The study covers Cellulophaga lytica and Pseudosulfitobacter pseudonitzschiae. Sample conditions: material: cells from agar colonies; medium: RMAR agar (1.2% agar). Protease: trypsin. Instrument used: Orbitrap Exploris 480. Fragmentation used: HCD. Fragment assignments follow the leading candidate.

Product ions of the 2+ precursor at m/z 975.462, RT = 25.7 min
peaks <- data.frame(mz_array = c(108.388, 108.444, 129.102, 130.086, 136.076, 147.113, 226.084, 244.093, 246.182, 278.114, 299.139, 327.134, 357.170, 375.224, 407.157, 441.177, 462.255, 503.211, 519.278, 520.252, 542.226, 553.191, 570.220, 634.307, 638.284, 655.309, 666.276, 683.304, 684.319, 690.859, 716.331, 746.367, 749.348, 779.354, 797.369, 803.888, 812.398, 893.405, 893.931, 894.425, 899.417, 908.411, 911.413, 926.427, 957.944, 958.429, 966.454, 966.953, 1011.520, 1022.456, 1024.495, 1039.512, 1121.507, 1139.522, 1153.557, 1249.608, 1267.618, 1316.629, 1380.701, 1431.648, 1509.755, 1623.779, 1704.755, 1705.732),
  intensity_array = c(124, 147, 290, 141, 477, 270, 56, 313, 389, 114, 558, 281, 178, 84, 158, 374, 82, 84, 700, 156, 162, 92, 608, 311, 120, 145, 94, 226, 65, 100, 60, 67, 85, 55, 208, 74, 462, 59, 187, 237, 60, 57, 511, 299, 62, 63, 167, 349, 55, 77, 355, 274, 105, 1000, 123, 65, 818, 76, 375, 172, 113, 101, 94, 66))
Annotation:
* 147.113 = y1
* 246.182 = y2
* 375.224 = y3
* 462.255 = y4
* 519.278 = y5
* 634.307 = y6
* 797.369 = y7
* 911.413 = y8
* 1024.495 = y9
* 1139.522 = y10
* 1267.618 = y11
* 1380.701 = y12
* 690.859 = y12(2+)
* 1509.755 = y13
* 1623.779 = y14
* 812.398 = y14(2+)
* 893.931 = y15(2+)
* 327.134 = b2
* 441.177 = b3
* 570.220 = b4
* 683.304 = b5
* 926.427 = b7
* 1039.512 = b8
* 1153.557 = b9
* 1316.629 = b10
* 1431.648 = b11
* 716.331 = b11(2+)
* 1704.755 = b14
* 129.102 = y1-H2O
* 130.086 = y1-NH3
* 779.354 = y7-H2O
* 893.405 = y8-H2O
* 1121.507 = y10-H2O
* 1249.608 = y11-H2O
* 746.367 = y13-H2O(2+)
* 803.888 = y14-NH3(2+)
* 553.191 = b4-NH3
* 666.276 = b5-NH3
* 908.411 = b7-H2O
* 299.139 = a2
* 542.226 = a4
* 655.309 = a5
* 1011.520 = a8
* 966.454 = precursor-H2O(2+)
* 966.953 = precursor-NH3(2+)
* 226.084 = internal-NE-H2O
* 244.093 = internal-NE
* 278.114 = internal-YN
* 407.157 = internal-YNE
* 136.076 = Y immonium
* 894.425 = y15(2+) 13C
Peptide call: YYNELKDINYDGSEVK, probability 99%
PTMs: none
Intensity explained: 91%
Source protein: Tetratricopeptide TPR_1 repeat-containing protein (Celly_2415, F0RHG6)
Protein positions: 172-187
Neutral mass: 1948.909 Da
Order taken from the database: none